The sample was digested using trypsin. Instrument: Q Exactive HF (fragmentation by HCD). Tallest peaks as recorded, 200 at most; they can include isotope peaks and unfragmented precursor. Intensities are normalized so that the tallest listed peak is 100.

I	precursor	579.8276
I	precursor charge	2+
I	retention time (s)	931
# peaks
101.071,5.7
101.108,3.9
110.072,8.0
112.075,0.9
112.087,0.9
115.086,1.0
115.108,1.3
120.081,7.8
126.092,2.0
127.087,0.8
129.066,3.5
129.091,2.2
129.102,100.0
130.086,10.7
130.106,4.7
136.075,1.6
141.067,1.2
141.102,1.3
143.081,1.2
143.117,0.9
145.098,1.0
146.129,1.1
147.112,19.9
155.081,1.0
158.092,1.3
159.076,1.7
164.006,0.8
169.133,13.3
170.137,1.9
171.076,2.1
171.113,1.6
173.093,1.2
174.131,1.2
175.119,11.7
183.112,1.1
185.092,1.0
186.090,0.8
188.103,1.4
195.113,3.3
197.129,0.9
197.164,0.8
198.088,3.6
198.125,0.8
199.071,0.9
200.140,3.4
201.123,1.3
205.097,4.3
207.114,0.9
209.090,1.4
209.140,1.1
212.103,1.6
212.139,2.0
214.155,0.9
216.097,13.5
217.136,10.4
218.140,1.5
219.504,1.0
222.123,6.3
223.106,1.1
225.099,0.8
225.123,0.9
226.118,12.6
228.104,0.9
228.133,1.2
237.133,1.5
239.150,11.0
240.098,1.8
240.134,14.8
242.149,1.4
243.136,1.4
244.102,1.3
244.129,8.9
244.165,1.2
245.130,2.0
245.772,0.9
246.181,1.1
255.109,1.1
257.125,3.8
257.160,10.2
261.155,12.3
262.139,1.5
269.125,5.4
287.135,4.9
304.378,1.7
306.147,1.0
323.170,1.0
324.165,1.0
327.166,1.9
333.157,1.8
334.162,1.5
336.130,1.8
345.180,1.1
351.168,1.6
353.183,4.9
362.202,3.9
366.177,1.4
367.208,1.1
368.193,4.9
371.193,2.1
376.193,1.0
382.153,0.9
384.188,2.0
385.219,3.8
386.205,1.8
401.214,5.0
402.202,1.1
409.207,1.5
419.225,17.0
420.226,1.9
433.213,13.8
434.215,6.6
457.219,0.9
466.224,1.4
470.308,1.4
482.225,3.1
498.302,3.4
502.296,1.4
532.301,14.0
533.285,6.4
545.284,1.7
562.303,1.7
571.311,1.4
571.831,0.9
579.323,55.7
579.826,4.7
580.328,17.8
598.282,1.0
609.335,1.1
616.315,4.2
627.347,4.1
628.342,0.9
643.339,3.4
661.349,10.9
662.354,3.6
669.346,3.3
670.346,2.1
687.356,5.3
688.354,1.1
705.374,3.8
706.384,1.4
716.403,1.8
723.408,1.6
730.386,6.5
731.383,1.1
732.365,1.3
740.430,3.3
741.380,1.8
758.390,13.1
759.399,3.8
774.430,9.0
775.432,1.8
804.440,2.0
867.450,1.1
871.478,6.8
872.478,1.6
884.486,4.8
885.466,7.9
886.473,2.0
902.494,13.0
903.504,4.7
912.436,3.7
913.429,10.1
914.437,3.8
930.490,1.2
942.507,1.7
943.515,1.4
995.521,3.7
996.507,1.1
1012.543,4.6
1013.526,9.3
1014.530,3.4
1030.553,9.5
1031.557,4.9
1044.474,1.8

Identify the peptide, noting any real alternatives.
KQQIEIGTNK
Probability: 0.99
Other contenders: nothing close

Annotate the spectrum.
- 147.112: y1
- 261.155: y2
- 362.202: y3
- 419.225: y4
- 661.349: y6
- 774.430: y7
- 902.494: y8
- 1030.553: y9
- 257.160: b2
- 385.219: b3
- 498.302: b4
- 627.347: b5
- 740.430: b6
- 1012.543: b9
- 129.102: y1-H2O
- 130.086: y1-NH3
- 244.129: y2-NH3
- 345.180: y3-NH3
- 401.214: y4-H2O
- 402.202: y4-NH3
- 643.339: y6-H2O
- 884.486: y8-H2O
- 885.466: y8-NH3
- 1013.526: y9-NH3
- 239.150: b2-H2O
- 240.134: b2-NH3
- 367.208: b3-H2O
- 368.193: b3-NH3
- 609.335: b5-H2O
- 723.408: b6-NH3
- 995.521: b9-NH3
- 101.108: a1
- 470.308: a4
- 571.311: precursor-NH3^2
- 579.826: precursor^2
- 353.183: internal QIE-H2O
- 371.193: internal QIE
- 386.205: internal IGTN
- 101.071: imm Q
- 130.106: y1-H2O iso1
- 245.130: y2-NH3 iso1
- 420.226: y4 iso1
- 662.354: y6 iso1
- 775.432: y7 iso1
- 886.473: y8-NH3 iso1
- 903.504: y8 iso1
- 1014.530: y9-NH3 iso1
- 1031.557: y9 iso1

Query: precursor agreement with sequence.
Against the calculated m/z of 579.8275, the error is +0.2 ppm.

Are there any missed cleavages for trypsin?
1; cleavage was missed after K1.

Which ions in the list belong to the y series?
y1, y2, y3, y4, y6, y7, y8 and y9.

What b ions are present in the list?
b2, b3, b4, b5, b6 and b9.